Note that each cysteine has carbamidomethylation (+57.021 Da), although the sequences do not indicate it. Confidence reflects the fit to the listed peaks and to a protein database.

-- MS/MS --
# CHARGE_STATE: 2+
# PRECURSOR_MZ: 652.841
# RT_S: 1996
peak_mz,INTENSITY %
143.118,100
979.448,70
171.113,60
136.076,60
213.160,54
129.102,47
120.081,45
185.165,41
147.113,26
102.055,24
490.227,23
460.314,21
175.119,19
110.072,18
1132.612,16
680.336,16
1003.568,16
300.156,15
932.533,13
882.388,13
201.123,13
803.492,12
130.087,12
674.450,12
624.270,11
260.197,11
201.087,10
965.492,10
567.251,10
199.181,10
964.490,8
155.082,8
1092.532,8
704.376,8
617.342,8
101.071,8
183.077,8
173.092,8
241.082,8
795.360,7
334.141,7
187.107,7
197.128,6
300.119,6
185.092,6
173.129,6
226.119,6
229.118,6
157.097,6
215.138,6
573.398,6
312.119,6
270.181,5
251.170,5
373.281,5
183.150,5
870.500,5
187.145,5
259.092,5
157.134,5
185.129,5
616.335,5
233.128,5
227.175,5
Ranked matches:
1. LVIPSDLGYGDR (prob. 90%)
Modified residues: none
Calculated monoisotopic mass: 1303.6772 Da
Matched intensity: 32%
Bonds covered: 7 of 11
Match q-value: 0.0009
Observed mass: 1303.667 Da
Marked peaks:
136.076 Y immonium
175.119 y1
185.165 a2
213.160 b2
300.119 internal PSD
490.227 y9 2+
567.251 y5
680.336 y6
795.360 y7
882.388 y8
979.448 y9
1092.532 y10
Further peaks fit a co-eluting peptide: AVEAEETISLLK (2+, m/z 651.86): y1 147.113, b2 171.113, y2 260.197, b3 300.156, y3 373.281, y4 460.314, y5 573.398, y6 674.450, y7 803.492, y8 932.533, y9 1003.568, y10 1132.612

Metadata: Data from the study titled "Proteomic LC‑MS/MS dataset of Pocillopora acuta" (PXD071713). The sample material stems from Pocillopora acuta. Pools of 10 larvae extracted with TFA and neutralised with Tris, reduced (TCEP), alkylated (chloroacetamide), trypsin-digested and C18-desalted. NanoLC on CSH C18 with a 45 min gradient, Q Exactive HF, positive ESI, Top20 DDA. Recorded for this sample: material: whole larvae (pool of 10); time: planula larva. Digestion protease: trypsin. Instrument: Q Exactive HF; fragmentation: HCD.